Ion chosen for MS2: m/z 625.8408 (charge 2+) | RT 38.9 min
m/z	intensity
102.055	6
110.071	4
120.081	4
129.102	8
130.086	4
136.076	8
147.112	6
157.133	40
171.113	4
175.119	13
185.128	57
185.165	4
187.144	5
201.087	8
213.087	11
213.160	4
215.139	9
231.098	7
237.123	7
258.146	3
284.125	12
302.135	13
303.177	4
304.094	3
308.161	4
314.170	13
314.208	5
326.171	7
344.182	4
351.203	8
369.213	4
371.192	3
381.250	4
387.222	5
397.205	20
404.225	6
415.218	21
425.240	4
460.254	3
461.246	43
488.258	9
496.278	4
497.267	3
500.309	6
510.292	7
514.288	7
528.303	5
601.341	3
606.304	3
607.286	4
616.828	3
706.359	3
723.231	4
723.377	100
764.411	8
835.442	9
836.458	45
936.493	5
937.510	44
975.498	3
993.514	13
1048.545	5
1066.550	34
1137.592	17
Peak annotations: 723.377 is y6, 185.128 is b2, 836.458 is y7, 937.510 is y8, 461.246 is y4, 157.133 is a2, 1066.550 is y9, 415.218 is b4, 397.205 is b4-18, 1137.592 is y10, 302.135 is internal AET, 314.170 is b3, 175.119 is y1, 284.125 is internal AET-18, 213.087 is internal ET-18, 215.139 is internal TL, 201.087 is internal AE, 136.076 is imm. Y, 231.098 is internal ET, 326.171 is internal ETL-18, 510.292 is b5-18, 102.055 is imm. E, 500.309 is a5, 404.225 is y3, 1048.545 is y9-18, 528.303 is b5, 187.144 is internal TL-28, 314.208 is internal TLV, 387.222 is a4, 213.160 is internal LV, 344.182 is internal ETL, 607.286 is y5-17, 185.165 is internal LV-28, 303.177 is y2, 460.254 is y8-18^2, 606.304 is y5-18
Sequence: IAETLVYGTQR
Estimated probability: 0.99
Molecular formula: C55H91N15O18
Monoisotopic mass: 1249.6667 Da
Matched intensity: 80%
Backbone bonds with an ion: 9 of 10
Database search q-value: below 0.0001
Neutral mass: 1249.667 Da
Order not fixed by the main ion series: V6-Y7

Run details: The sample originates from Maribacter sp. MAR_2009_72. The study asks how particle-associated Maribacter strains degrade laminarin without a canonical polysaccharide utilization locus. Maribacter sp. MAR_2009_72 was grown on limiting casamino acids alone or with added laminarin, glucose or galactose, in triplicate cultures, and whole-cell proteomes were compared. Conditions of this sample: strain: MAR_2009_72 (DSM 29384); material: cells; medium: HaHa_100V with 0.3 g/L casamino acids; treatment: galactose; dose: 2 g/L; time: harvest at OD600 0.25. The digesting enzyme was trypsin. The measurements used Q Exactive HF as the mass spectrometer and HCD for fragmentation.